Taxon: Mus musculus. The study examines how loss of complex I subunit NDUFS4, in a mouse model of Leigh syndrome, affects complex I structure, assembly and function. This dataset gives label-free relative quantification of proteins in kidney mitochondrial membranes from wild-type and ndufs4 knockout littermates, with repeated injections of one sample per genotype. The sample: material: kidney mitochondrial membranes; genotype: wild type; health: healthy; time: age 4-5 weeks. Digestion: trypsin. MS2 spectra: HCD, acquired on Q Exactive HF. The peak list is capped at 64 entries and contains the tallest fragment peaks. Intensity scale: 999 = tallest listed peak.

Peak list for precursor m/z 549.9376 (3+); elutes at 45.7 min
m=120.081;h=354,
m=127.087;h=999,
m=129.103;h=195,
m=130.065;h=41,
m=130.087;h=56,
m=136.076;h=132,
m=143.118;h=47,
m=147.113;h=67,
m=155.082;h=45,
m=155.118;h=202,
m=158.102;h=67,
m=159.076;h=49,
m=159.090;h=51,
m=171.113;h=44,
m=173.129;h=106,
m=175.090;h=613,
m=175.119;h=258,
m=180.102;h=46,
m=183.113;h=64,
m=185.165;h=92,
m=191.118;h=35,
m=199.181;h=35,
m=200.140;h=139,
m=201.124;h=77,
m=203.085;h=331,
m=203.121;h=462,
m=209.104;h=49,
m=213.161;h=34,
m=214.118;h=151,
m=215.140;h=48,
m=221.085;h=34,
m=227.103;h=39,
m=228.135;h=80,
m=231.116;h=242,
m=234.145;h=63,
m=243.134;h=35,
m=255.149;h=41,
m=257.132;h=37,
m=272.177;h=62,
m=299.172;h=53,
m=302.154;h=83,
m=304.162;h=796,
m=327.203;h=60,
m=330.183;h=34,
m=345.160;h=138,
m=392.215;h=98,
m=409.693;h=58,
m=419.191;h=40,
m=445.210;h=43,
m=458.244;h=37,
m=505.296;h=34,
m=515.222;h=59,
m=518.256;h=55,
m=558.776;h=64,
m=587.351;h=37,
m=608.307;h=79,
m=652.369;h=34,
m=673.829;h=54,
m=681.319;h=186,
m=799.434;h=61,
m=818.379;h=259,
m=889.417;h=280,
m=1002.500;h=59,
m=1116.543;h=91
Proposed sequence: AMVMVNIAHYVDER
How sure: 99%
PTMs: none; Molecular formula: C71H114N20O21S2; Theoretical neutral mass: 1646.7909 Da; Precursor error: +0.1 ppm; Backbone bonds with an ion: 12 of 13; Source protein: Peroxisomal carnitine O-octanoyltransferase (Crot, Q9DC50)
Fragment matches:
304.162 → y2
175.090 → a2
203.121 → internal-MV-CO
203.085 → b2
889.417 → y7
818.379 → y6
175.119 → y1
231.116 → internal-MV
681.319 → y5
214.118 → internal-VN
200.140 → internal-NI-CO
345.160 → internal-MVN
136.076 → Y immonium
1116.543 → y9
302.154 → b3
228.135 → internal-NI
608.307 → y10^2
558.776 → y9^2
327.203 → internal-VNI
515.222 → internal-HYVD
1002.500 → y8
409.693 → y6^2
518.256 → y4
673.829 → y11^2
299.172 → internal-NIA
209.104 → internal-AH
445.210 → y7^2
419.191 → y3
458.244 → internal-MVNI
330.183 → internal-VMV